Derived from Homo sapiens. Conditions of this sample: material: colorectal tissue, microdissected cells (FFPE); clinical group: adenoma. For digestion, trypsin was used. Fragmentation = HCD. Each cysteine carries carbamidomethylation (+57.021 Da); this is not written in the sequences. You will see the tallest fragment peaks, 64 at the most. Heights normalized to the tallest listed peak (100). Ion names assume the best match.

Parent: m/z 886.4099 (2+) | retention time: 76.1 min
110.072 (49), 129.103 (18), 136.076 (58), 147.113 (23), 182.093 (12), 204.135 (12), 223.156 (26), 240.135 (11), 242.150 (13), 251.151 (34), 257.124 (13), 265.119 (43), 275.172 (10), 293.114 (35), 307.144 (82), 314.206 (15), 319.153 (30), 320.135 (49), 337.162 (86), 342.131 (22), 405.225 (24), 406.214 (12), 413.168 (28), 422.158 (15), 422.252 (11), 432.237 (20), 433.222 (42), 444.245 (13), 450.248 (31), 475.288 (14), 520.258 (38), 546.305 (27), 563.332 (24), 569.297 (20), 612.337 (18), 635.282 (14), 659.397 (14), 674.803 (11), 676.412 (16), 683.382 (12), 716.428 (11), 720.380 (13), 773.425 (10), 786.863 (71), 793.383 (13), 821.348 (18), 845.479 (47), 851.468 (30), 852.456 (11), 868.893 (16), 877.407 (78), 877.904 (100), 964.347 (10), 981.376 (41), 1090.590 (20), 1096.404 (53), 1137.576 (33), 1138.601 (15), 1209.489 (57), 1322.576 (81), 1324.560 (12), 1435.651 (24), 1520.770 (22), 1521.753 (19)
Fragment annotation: 110.072 = imm H, 129.103 = y1-H2O, 147.113 = y1, 182.093 = b2-H2O, 223.156 = internal HI-CO, 251.151 = internal HI, 307.144 = y2, 319.153 = b3-H2O, 320.135 = b3-NH3, 337.162 = b3, 406.214 = y3, 422.252 = a4, 432.237 = b4-H2O, 433.222 = b4-NH3, 450.248 = b4, 520.258 = y4, 546.305 = b5-NH3, 563.332 = b5, 635.282 = y5, 674.803 = b12-H2O++, 676.412 = b6, 773.425 = b7-H2O, 786.863 = y13++, 821.348 = y7, 877.407 = p-H2O++, 877.904 = p-NH3++, 964.347 = y8-NH3, 981.376 = y8, 1096.404 = y9, 1209.489 = y10, 1322.576 = y11, 1435.651 = y12
Leading candidate: QAHILLDCGEDNVCK [99%]
Mods: only the fixed ones; Elemental formula: C72H118N22O26S2; Matched intensity: 65%; Bonds covered: 12 of 14; Source protein: Integrin alpha-V (ITGAV, P06756); Residues: 619-633; Protein's organism: Homo sapiens; Measured neutral mass: 1770.805 Da; Residues the ladder does not order: Q1-A2, G9-E10